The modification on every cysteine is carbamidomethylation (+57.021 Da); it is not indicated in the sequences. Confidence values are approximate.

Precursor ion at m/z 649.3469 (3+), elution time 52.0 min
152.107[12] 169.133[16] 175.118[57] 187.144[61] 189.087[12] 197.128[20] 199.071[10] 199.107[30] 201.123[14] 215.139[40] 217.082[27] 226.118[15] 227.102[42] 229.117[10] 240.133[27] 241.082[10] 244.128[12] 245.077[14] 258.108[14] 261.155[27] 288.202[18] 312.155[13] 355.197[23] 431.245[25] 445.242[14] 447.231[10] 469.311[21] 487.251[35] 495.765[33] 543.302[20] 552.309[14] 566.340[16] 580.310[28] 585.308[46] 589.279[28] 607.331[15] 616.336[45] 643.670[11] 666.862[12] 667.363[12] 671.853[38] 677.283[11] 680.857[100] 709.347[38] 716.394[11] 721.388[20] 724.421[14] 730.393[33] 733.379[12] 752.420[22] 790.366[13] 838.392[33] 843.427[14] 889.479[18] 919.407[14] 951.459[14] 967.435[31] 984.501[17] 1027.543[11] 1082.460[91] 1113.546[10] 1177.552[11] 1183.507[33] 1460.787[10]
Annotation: 680.857 b11^2+; 175.118 b3-18^2+; 616.336 b10^2+; 671.853 b11-18^2+; 487.251 y4; 730.393 b12^2+; 495.765 b8^2+; 261.155 y2; 355.197 internal-PEK; 752.420 b6; 721.388 b12-18^2+; 543.302 b9-18^2+; 889.479 b7; 566.340 b5; 607.331 b10-18^2+; 724.421 a6; 445.242 b7^2+; 552.309 b9^2+; 843.427 y7; 733.379 internal-PIAQWH; 244.128 y4^2+; 643.670 precursor-17^3+
Proposed sequence: RPIAQWHTLQEVPEKN - 0.99
Modified residues: none; Molecular formula: C87H136N26O25; Calculated monoisotopic mass: 1945.0170 Da; Protein match: Synaptotagmin (Q07529); Location: 388-403; Observed mass: 1945.019 Da; Order not shown by the fragments: R1-Q5, P13-E14, K15-N16

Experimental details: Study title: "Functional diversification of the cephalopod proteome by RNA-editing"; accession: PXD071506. The study's record names Homo sapiens and Doryteuthis pealeii. Proteins were cut into peptides with trypsin. Acquisition: HCD on Orbitrap Exploris 480.